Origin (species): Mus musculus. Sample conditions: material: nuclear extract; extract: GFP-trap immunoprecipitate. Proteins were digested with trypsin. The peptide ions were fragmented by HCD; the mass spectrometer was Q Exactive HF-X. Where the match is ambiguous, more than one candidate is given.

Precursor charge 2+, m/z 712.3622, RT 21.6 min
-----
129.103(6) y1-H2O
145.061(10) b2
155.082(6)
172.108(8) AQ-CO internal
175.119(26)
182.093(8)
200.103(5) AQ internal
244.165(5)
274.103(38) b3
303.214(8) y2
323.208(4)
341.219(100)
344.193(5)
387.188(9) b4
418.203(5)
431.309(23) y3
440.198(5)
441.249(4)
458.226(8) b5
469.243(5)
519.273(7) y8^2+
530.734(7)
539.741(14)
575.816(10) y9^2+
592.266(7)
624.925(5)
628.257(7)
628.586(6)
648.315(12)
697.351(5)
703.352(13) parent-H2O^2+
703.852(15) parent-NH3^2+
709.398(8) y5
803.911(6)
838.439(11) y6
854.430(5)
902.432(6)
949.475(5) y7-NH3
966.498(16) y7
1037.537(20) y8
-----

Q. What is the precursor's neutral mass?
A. The expression (m/z − 1.00728) × 2 evaluates to 1422.710 Da.

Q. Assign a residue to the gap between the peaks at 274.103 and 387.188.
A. gap=113.085; residue=leucine or isoleucine (L/I); residue mass=113.084

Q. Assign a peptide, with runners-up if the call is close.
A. SGELAQEYDKRK, 99%

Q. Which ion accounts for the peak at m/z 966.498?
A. mz=966.498; ion=y7; description=the last 7 residues (QEYDKRK), charge 1+

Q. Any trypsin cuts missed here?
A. Number missed: 2, directly after K10 and R11.

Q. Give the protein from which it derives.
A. Structural maintenance of chromosomes protein 1A (Smc1a, Q9CU62), residues 161 to 172.

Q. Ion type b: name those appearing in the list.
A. b2, b3, b4 and b5.